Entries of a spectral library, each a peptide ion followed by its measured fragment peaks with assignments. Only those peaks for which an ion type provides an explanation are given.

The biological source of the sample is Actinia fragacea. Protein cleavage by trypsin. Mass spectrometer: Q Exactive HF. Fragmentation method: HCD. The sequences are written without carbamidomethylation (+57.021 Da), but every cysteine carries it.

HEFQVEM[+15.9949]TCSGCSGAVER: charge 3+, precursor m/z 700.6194
102.0549 175 Imm-E
110.0710 301 Imm-H
133.0428 394 Imm-C(cam)
175.1181 382 y1
267.1079 455 b2
304.1603 222 y2
385.6736 202 b6^2
403.2279 274 y3
531.2859 524 y5
542.2313 448 b4
618.3165 618 y6
641.2996 529 b5
770.3442 916 b6
778.3461 292 y7
835.3680 999 y8
922.3990 985 y9
1082.4250 443 y10
Posterior probability: 99%

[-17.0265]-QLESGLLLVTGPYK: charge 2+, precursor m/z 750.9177
102.0549 225 Imm-E
136.0752 90 Imm-Y
147.1119 133 y1
197.1275 160 a2
225.1223 179 b2
258.1433 87 internal-SGL
354.1650 436 b3
371.2286 156 internal-SGLL
407.2261 208 y3
423.1866 151 b4-H2O
441.1966 82 b4
464.2473 566 y4
480.2068 999 b5-H2O
498.2167 613 b5
565.2944 658 y5
611.2994 496 b6
664.3622 572 y6
724.3817 188 b7
777.4492 704 y7
890.5295 818 y8
1003.6132 125 y9
1060.6318 198 y10
1147.6648 275 y11
Posterior probability: 99%

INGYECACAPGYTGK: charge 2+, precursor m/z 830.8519
285.1545 294 b3
305.1797 326 y3
622.3191 999 y6
693.3487 317 y7
924.4113 212 y9
1084.4463 300 y10
1213.4924 279 y11
Posterior probability: 99%